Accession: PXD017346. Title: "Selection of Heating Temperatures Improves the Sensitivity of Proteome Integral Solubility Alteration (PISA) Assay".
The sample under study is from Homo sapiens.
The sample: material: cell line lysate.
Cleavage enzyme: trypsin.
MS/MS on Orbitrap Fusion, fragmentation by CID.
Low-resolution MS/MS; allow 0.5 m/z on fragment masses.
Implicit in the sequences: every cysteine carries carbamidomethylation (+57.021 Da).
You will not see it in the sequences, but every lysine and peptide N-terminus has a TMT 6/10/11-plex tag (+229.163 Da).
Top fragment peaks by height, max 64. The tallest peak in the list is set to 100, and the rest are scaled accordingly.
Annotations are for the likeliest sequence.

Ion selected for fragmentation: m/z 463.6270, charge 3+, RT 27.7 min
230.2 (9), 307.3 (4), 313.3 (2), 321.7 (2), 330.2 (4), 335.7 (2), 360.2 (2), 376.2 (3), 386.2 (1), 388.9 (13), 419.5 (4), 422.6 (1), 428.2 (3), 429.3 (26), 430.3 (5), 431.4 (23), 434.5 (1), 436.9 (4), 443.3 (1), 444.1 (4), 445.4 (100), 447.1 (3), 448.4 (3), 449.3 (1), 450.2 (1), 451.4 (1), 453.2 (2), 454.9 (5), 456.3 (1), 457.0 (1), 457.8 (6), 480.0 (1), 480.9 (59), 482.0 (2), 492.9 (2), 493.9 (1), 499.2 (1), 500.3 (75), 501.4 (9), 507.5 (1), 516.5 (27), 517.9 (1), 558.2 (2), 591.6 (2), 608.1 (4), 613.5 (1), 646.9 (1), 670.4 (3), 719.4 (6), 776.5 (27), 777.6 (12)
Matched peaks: 376.2 [y1], 776.5 [y5], 388.9 [y5 2+], 445.4 [y6 2+], 500.3 [b2], 307.3 [b3 2+], 457.8 [prec-H2O 3+], 501.4 [b2 iso1], 777.6 [y5 iso1]
Possible peptides: {"RNIVDVSK": 0.25, "QSLLRDAK": 0.10}
More than one sequence is compatible with the scan.
Observed mass: 1387.859 Da